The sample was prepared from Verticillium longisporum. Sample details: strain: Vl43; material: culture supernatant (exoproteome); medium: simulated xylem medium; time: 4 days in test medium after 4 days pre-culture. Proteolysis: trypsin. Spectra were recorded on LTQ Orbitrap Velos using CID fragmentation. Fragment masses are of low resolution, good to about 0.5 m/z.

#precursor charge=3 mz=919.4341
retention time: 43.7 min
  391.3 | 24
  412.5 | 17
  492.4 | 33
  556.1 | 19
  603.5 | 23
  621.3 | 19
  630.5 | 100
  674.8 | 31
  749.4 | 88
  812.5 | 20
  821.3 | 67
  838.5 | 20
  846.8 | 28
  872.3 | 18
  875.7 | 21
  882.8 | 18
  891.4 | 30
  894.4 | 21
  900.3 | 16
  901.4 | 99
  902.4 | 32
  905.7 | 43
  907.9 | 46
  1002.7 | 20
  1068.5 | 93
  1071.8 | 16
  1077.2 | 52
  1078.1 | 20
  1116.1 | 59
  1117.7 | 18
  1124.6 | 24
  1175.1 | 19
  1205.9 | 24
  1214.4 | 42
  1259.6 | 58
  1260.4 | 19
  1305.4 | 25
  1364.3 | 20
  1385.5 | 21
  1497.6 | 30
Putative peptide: SIEGGC[Carbamidomethyl]PAQDTPGNLPENANLETPFK (90%)
Modifications: carbamidomethylation on C6 | Formula: C117H182N32O43S | Mass error: +1.6 ppm | Share of listed intensity explained: 49% | Bonds covered: 9 of 25 | Source protein: Chitin-binding type-4 domain-containing protein (BN1708_006560, A0A0G4ML76) | Protein positions: 103-128 | Species: Verticillium longisporum | Observed mass: 2755.280 Da
Fragment annotation:
y3+ 391.3
y4+ 492.4
y5+ 621.3
y11+ 1259.6
y11++ 630.5
y15++ 821.3
y20++ 1077.2
y23++ 1214.4
b9+ 900.3
b15+ 1497.6
b15++ 749.4
b21++ 1068.5
b25++ 1305.4
a9+ 872.3
y11+ isotope 1260.4